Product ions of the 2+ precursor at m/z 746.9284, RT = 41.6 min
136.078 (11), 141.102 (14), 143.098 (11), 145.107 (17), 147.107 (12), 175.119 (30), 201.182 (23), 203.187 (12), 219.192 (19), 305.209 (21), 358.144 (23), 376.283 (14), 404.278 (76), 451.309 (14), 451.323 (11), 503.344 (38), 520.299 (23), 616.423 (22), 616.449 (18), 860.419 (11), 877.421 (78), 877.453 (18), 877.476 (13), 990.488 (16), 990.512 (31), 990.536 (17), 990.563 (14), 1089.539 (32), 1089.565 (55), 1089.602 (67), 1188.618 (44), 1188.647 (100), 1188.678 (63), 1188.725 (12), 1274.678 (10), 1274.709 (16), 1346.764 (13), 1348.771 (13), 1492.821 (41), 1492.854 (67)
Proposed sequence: [iTRAQ8plex]-VVLPMEMTIR
Confidence: high
Not ruled out: none
Elemental formula: C59[13C]7H117N16[15N]O17S2
Theoretical neutral mass: 1491.8460 Da
Mass error: -2.5 ppm
Matched intensity: 34%
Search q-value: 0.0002
Order taken from the database: P4-E6, M7-I9
Ion assignments: y1 at 175.119; tag ion at 305.209; a1 at 376.283; b1 at 404.278; b2 at 503.344; y4 at 520.299; b3 at 616.423; y7 at 877.421; y8 at 990.512; y9 at 1089.565

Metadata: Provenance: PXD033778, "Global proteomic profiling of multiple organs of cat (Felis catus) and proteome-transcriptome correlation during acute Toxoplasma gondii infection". Species sampled: Felis catus. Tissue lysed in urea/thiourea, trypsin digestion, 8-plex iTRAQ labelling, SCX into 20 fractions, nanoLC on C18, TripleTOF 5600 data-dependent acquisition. Recorded for this sample: time: 7 days post-infection. Peptides were generated by digestion with trypsin. Which instrument? TripleTOF 5600.